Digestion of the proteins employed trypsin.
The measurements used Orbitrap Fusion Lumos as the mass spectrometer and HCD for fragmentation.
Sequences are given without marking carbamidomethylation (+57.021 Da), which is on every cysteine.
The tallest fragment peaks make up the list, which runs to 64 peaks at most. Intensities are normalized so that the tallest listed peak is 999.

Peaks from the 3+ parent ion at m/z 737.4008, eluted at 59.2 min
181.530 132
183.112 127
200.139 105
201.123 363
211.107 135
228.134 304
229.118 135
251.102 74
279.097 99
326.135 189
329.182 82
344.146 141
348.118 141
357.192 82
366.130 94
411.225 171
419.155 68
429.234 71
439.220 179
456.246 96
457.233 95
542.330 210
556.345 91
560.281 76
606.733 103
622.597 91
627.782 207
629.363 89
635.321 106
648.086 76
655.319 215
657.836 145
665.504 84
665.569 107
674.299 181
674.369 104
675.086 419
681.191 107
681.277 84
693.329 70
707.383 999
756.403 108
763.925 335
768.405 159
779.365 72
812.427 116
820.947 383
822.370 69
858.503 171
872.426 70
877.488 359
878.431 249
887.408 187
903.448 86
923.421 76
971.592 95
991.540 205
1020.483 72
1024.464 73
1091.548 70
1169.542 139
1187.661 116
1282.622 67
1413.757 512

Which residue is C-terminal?
It is lysine (K).

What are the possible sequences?
EVDILNLPESELSTKPGLQK
Match confidence: 99%

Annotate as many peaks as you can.
y5	542.330
y8	858.503
y9	971.592
y11	1187.661
y13	1413.757
y13++	707.383
y14++	763.925
y15++	820.947
y16++	877.488
y18++	991.540
b2	229.118
b3	344.146
b4	457.233
y15-NH3++	812.427
b2-H2O	211.107
b3-H2O	326.135
b4-H2O	439.220
a2	201.123
a4	429.234
int(LN-CO)	200.139
int(LN)	228.134
int(DILN)	456.246

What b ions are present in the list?
b2, b3 and b4.

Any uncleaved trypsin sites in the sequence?
No missed sites.

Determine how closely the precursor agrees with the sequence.
Theoretical m/z = 737.4020, thus error = -1.6 ppm.